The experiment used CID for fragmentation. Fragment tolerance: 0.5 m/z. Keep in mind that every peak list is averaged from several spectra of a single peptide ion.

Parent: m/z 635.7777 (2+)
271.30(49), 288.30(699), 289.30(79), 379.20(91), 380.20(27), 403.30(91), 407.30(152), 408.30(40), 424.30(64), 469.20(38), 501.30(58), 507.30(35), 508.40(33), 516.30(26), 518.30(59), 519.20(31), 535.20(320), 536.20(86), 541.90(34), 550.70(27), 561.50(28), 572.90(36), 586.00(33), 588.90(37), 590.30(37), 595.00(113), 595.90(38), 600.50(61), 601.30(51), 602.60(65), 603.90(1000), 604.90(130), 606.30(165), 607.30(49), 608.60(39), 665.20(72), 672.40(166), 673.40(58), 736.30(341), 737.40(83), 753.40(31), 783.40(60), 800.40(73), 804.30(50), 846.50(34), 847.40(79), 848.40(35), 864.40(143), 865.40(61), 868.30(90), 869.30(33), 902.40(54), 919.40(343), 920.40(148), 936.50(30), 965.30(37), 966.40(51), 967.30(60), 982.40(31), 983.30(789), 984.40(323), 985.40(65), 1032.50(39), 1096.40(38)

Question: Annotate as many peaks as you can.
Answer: y2+ (288.30) | y3+ (403.30) | y4+ (518.30) | y5+ (665.20) | y6+ (736.30) | y7+ (864.40) | b4+ (407.30) | b5+ (535.20) | b6+ (606.30) | b7+ (753.40) | b8+ (868.30) | b9+ (983.30) | b10+ (1096.40) | y7-NH3+ (847.40) | b9-H2O+ (965.30) | b9-NH3+ (966.40) | a4+ (379.20) | b4+ isotope (408.30) | b5+ isotope (536.20) | b6+ isotope (607.30) | y6+ isotope (737.40) | y7-NH3+ isotope (848.40) | y7+ isotope (865.40) | b8+ isotope (869.30) | b9+ isotope (984.40)

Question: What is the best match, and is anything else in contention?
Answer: Q[-17.0265]GTHQAM[+15.9949]DDIR [99%]